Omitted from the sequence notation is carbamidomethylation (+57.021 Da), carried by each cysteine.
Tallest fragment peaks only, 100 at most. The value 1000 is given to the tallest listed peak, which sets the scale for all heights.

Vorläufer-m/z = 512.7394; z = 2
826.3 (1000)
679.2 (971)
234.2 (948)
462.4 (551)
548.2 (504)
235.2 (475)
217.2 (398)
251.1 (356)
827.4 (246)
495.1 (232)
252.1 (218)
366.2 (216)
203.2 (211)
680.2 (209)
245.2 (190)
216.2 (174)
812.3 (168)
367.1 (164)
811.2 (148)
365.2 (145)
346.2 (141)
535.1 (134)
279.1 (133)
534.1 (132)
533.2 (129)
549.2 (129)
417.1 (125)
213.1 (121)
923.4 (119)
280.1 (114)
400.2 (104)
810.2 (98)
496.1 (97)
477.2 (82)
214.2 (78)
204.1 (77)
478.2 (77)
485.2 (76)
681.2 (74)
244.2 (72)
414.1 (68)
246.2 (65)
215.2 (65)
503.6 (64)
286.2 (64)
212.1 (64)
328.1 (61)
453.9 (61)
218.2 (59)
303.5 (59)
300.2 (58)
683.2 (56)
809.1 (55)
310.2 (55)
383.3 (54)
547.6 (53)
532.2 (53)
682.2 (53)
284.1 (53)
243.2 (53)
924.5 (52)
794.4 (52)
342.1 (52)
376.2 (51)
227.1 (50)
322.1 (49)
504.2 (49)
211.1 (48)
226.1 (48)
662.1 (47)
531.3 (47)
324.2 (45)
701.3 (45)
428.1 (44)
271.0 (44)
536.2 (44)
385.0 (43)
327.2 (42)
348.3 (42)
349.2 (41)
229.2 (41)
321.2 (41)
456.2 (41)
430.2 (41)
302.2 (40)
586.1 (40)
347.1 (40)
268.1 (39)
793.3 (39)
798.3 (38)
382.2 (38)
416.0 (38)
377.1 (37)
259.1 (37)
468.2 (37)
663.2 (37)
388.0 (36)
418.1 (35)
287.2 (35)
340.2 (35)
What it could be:
1. TPFMMNQR, probability 99%
Modifications: none | Chemical formula: C43H69N13O12S2 | Error: +1.2 ppm | Intensity explained: 35% | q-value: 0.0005 | Protein match: Threonine--tRNA ligase 2 (thrZ, P18256) | Position in protein: 297-304 | Organism: Bacillus subtilis | Measured neutral mass: 1023.464 Da | Residues the ladder does not order: N6-R8
Assignments: 328.1: b3-H2O; 346.2: b3; 400.2: y3-NH3; 417.1: y3; 418.1: y3 iso1; 462.4: y7(2+); 477.2: b4; 548.2: y4; 549.2: y4 iso1; 679.2: y5; 680.2: y5 iso1; 826.3: y6; 827.4: y6 iso1; 923.4: y7; 924.5: y7 iso1

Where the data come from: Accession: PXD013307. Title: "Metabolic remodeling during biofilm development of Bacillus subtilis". The biological source of the sample is Bacillus subtilis subsp. subtilis NCIB 3610 = ATCC 6051 = DSM 10. The sample: strain: NCIB 3610; material: pellicle biofilm cells; time: 28 h. The peptides result from digestion with trypsin. Spectra were acquired by HCD fragmentation. Low-resolution MS/MS; allow 0.5 m/z on fragment masses.